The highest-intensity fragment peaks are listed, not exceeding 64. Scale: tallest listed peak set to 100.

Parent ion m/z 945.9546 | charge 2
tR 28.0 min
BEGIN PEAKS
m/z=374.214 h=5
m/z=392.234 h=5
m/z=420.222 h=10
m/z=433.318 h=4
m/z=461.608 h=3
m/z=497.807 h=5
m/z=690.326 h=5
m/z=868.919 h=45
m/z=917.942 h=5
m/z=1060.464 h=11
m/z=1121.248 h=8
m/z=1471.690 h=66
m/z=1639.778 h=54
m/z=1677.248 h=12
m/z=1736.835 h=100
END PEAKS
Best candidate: GPPPAPSGGLPGTDNSDQAR, 0.90
Mods: none
Precursor mass error: +4.2 ppm
Matched intensity: 89%
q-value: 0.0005
Neutral mass: 1889.895 Da
Peptide ends: one end was not made by the enzyme
Ion assignments: {"y3": 374.214, "y6": 690.326, "y10": 1060.464, "y15": 1471.690, "y17": 1639.778, "y18": 1736.835, "y18^2": 868.919, "b5": 420.222, "a5": 392.234}

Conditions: The specimen is from Arabidopsis thaliana. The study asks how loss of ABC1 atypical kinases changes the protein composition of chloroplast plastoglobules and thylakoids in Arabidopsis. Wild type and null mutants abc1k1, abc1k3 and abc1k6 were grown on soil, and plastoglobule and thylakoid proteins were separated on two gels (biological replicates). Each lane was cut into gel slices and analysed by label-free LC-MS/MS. Recorded for this sample: strain: Col-0; time: 2.5 weeks growth; medium: soil, 16 hour photoperiod. Digestion was done with trypsin. Spectra from Q Exactive.